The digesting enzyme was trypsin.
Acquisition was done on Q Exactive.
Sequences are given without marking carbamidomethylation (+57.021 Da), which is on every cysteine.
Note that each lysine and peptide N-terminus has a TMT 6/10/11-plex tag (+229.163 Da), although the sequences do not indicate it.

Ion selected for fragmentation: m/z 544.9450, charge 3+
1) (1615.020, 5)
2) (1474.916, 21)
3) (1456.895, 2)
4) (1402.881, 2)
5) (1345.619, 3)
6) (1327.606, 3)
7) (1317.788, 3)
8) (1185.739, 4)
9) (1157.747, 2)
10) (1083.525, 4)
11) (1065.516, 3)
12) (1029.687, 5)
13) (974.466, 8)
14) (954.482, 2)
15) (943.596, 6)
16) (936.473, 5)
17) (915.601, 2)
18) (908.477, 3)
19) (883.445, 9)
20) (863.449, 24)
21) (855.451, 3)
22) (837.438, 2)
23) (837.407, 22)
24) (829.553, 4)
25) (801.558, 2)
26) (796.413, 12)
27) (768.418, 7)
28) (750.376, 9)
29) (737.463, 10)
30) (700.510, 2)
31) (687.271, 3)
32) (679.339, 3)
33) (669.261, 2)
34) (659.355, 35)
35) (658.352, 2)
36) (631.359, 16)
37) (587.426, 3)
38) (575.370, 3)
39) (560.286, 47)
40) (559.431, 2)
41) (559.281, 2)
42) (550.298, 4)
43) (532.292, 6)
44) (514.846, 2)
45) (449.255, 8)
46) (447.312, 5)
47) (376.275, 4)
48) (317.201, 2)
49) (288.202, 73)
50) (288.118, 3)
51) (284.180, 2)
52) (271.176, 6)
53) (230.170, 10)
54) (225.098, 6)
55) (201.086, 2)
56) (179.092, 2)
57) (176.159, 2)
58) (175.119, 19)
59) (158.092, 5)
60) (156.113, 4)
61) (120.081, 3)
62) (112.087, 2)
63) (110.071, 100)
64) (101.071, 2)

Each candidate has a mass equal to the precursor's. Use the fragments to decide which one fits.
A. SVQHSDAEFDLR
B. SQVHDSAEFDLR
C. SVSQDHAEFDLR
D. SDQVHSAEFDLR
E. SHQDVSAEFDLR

SDQVHSAEFDLR, labeled D. Matched b and y fragment ions: 11 for A, 12 for B, 11 for C, 15 for D and 13 for E.

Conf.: confident, 99%
Explained peaks: 175.119 -> y1, 288.202 -> y2, 550.298 -> y4, 679.339 -> y5, 750.376 -> y6, 837.407 -> y7, 974.466 -> y8, 317.201 -> b1, 560.286 -> b3, 659.355 -> b4, 796.413 -> b5, 883.445 -> b6, 954.482 -> b7, 1083.525 -> b8, 1345.619 -> b10, 158.092 -> y1-NH3, 271.176 -> y2-NH3, 936.473 -> b7-H2O, 1065.516 -> b8-H2O, 1327.606 -> b10-H2O, 532.292 -> a3, 631.359 -> a4, 768.418 -> a5, 855.451 -> a6, 201.086 -> internal AE, 225.098 -> internal HS, 288.118 -> internal SAE, 101.071 -> imm Q, 110.071 -> imm H, 112.087 -> imm R-NH3, 120.081 -> imm F, 230.170 -> tag ion